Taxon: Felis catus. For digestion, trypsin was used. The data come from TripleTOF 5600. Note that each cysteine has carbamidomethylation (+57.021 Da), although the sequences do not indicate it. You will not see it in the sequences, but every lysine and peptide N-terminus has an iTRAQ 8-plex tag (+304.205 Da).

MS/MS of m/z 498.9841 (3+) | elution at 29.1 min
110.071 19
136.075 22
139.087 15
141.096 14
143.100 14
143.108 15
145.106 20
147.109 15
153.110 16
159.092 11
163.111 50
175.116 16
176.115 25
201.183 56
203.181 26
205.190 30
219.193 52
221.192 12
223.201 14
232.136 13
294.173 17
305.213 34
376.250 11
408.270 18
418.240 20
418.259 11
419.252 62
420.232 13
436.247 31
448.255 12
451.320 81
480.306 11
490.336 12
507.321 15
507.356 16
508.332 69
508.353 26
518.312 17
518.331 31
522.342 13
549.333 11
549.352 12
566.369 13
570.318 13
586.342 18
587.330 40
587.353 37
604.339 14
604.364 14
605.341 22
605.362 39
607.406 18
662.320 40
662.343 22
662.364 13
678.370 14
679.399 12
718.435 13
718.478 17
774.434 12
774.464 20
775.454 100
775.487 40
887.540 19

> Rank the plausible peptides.
NVSIGIVGK
Conf.: very strong

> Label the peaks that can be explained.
{"305.21": "cleaved tag", "419.25": "b1", "451.32": "y1", "480.31": "y7-H2O++", "490.34": "a2", "508.33": "y2", "518.33": "b2", "587.35": "b3-H2O", "605.36": "b3", "607.41": "y3", "718.44": "b4", "775.45": "b5"}